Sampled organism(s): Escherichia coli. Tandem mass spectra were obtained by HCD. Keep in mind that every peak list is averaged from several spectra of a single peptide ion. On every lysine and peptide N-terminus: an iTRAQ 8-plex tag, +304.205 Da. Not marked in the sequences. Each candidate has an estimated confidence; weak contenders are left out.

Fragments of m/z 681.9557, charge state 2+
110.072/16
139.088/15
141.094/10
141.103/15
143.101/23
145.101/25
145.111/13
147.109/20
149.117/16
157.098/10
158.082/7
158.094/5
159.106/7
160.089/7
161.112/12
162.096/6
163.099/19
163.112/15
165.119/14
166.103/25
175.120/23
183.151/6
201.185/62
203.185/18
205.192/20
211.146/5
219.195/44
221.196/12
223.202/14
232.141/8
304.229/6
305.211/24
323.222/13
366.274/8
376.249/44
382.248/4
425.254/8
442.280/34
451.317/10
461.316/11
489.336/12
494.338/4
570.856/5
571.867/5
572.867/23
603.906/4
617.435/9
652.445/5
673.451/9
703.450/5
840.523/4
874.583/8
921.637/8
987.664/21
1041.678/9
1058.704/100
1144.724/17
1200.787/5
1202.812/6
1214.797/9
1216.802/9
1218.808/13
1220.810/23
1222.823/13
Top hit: ALKPLGR
Confidence: 99%
Competing matches: -
PTMs: only the fixed ones
Calculated monoisotopic mass: 1361.8968 Da
Intensity explained: 21%
Protein's organism: Escherichia coli
Stretches of unproven order: P4-L5
Assignments:
  158.094 y1-NH3
  175.120 y1
  232.141 y2
  305.211 cleaved tag
  376.249 b1
  425.254 y4-NH3
  442.280 y4
  489.336 b2
  494.338 y6++
  673.451 precursor-NH3++
  874.583 y5
  921.637 b3
  987.664 y6